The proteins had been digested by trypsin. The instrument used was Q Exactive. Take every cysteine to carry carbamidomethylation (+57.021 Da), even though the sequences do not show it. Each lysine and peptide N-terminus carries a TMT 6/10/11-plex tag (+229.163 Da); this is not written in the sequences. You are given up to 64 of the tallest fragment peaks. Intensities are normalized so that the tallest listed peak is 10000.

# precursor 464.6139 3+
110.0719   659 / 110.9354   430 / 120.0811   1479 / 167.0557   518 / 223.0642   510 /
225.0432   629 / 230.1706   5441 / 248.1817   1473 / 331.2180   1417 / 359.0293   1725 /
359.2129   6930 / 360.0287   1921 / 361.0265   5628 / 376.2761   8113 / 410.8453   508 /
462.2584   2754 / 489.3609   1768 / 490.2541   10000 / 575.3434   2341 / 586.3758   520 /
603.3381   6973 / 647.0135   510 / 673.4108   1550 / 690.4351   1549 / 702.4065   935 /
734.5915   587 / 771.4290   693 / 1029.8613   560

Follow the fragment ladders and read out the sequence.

The uncharged mass of the precursor at m/z 464.6139 (3+) is 1390.820 Da.

y series, read from the C-terminus, beginning at water plus a proton (19.018):
y1 376.2761: +357.2583 = K(+229.16)
y2 489.3609: +113.0848 = L/I
y4 690.4351: +201.0742 = a gap, perhaps N + S
Last y -> MH+ (whole peptide): 701.39 = a stretch of undetermined residues

From the N-terminus, the b series, with one proton (1.007) as its origin:
b1 359.2129: +358.2056 = E with the terminal +229.16
b2 490.2541: +131.0412 = M
b3 603.3381: +113.0840 = L/I
b4 702.4065: +99.0684 = V

The steps fix EMLV[gap 201.0742]LK, where a mass stands for residues that they leave open. Mass does not tell L from I, so L stands for either.

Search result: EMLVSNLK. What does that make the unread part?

201.0742 Da is SN, whose residues add up to 201.075.
The whole peptide comes to 1390.826 Da, against 1390.820 measured.

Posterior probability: 99%
Marked peaks:
490.2541 b2
376.2761 y1
603.3381 b3
359.2129 b1
230.1706 intact tag
462.2584 a2
575.3434 a3
489.3609 y2
673.4108 y4-NH3
690.4351 y4
331.2180 a1
702.4065 b4
771.4290 b5-H2O
586.3758 y3-NH3